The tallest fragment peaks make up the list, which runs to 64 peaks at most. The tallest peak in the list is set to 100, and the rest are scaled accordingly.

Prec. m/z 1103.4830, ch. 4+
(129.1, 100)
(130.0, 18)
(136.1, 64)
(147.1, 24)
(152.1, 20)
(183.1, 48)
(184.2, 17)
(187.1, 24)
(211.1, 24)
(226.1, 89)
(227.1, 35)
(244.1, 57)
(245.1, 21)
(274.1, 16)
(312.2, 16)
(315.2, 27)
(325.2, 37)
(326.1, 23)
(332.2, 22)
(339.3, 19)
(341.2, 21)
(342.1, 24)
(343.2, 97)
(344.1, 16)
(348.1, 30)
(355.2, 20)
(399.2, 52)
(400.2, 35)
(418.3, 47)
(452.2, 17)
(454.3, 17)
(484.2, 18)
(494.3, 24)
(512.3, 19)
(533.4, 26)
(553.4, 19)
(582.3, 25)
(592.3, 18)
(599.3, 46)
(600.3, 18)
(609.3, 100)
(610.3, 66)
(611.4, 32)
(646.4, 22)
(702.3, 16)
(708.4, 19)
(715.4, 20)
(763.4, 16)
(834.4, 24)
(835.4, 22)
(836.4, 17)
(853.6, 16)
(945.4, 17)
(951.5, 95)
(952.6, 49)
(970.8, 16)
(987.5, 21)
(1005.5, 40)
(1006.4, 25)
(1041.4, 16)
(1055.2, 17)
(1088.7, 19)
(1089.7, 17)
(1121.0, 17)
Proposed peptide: not identified
Neutral mass: 4409.903 Da

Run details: Sample from Mus musculus. Measurements were performed with Orbitrap Fusion Lumos as the instrument. Fragment masses are of low resolution, good to about 0.5 m/z.